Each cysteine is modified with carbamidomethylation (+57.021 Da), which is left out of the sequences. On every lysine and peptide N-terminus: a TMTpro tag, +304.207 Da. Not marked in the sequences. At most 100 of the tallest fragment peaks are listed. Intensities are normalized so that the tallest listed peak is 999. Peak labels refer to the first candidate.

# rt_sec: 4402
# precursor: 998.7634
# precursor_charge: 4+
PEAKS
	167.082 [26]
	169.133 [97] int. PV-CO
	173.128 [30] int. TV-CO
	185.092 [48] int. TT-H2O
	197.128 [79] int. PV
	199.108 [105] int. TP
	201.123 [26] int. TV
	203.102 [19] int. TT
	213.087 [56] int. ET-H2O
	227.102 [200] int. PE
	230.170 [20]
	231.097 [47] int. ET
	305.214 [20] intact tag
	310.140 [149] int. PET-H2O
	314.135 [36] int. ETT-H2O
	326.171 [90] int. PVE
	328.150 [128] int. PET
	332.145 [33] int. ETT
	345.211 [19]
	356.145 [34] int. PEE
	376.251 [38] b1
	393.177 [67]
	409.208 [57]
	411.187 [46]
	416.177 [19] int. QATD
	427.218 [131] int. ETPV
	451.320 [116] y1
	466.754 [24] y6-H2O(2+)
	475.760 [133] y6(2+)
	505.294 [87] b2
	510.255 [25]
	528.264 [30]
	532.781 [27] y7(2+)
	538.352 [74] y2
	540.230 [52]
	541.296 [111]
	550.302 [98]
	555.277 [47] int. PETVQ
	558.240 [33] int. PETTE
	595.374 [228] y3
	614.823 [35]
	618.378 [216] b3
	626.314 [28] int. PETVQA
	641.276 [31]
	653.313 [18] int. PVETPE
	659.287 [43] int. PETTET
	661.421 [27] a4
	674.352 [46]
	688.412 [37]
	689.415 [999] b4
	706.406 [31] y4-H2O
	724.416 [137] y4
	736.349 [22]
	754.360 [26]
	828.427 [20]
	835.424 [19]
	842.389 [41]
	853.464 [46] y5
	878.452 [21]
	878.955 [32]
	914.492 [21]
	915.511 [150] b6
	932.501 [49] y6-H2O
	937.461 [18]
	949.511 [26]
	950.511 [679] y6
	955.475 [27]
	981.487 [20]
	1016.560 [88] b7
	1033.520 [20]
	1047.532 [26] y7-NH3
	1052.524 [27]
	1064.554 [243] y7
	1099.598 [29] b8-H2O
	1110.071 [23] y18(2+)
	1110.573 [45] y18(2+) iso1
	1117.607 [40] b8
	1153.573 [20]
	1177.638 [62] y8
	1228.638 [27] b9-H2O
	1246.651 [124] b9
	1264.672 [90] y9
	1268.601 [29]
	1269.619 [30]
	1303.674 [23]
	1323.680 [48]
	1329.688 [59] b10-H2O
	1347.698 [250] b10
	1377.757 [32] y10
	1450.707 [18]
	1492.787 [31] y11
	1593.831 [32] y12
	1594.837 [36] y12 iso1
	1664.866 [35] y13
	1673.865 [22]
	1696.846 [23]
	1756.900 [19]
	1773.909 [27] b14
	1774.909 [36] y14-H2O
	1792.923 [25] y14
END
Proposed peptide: AELAPETTETPVETPETVQATDLSLNPEEGSK
Confidence: 99%
Other possibilities: nothing close
Modifications: only the fixed ones
Monoisotopic mass: 3991.0294 Da
Bond coverage: 24 of 31
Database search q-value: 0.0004
Protein match: Proline-rich transmembrane protein 2 (Prrt2, E9PUL5)
Position in protein: 65-96
Taxon: Mus musculus
Measured neutral mass: 3991.024 Da
Order not fixed by the main ion series: P5-E6, P11-T14, P15-V18

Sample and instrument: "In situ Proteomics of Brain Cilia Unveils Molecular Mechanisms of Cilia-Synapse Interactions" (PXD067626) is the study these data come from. Sample source (organism): Mus musculus. Recorded for this sample: extract: streptavidin-enriched biotinylated proteins; fraction: fraction 1. Proteolysis: trypsin. The fragments were produced by HCD.